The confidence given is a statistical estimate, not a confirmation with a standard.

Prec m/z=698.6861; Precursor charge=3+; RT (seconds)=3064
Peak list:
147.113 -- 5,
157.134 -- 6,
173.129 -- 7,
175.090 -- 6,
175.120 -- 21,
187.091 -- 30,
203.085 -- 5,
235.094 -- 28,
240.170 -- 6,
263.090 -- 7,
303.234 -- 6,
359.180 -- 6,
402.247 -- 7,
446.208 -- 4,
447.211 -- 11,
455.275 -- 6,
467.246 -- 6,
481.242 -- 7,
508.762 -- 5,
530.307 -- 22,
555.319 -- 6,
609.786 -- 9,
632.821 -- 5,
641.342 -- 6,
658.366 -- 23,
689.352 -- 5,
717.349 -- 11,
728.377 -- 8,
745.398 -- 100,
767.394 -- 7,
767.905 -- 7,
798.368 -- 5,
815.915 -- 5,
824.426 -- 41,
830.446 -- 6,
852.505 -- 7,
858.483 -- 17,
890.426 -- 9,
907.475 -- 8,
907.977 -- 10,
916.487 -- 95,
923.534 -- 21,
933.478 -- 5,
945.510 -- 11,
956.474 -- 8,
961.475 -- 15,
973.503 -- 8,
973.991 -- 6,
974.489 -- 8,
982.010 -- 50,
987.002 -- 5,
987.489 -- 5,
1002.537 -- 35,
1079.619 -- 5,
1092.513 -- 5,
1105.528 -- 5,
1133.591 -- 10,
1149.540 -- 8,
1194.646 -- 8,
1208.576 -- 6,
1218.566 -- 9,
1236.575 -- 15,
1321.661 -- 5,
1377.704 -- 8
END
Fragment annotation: 175.12 is y1, 235.09 is a2, 263.09 is b2, 359.18 is b5 2+, 402.25 is y3, 447.21 is b3, 455.28 is internal K(+56.03)NR, 481.24 is b7 2+, 530.31 is y4, 609.79 is b10-H2O 2+, 641.34 is y5-NH3, 658.37 is y5, 689.35 is y12 2+, 717.35 is b5, 728.38 is y6-NH3, 745.40 is y6, 815.92 is y14-NH3 2+, 824.43 is y14 2+, 858.48 is y7, 907.48 is y15-H2O 2+, 907.98 is y15-NH3 2+, 916.49 is y15 2+, 933.48 is a7, 945.51 is y8, 961.48 is b7, 973.50 is y16-NH3 2+, 982.01 is y16 2+, 1002.54 is y9, 1092.51 is b8, 1149.54 is b9, 1208.58 is a10, 1218.57 is b10-H2O, 1236.58 is b10, 1377.70 is y12
Top hit: MMK(+56.03)NRPFMGSISQQNIR, good, 90%
PTMs: propionylation on K3
Molecular formula: C88H148N28O25S3
Precursor error: +1.5 ppm
Cleavages seen: 13 of 16
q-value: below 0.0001
Protein match: PIH1 domain-containing protein 1 (PIH1D1, Q9NWS0)
Position in protein: 164-180
Species: Homo sapiens
Order taken from the database: N4-R5, P6-F7, N15-I16

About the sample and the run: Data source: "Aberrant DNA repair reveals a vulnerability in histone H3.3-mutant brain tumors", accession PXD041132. Taxon: Homo sapiens. The sample: strain: U2OS; material: cells (histone gel bands from total extract). Proteolytic enzyme: trypsin. Tandem mass spectra were obtained on Q Exactive HF by means of HCD fragmentation.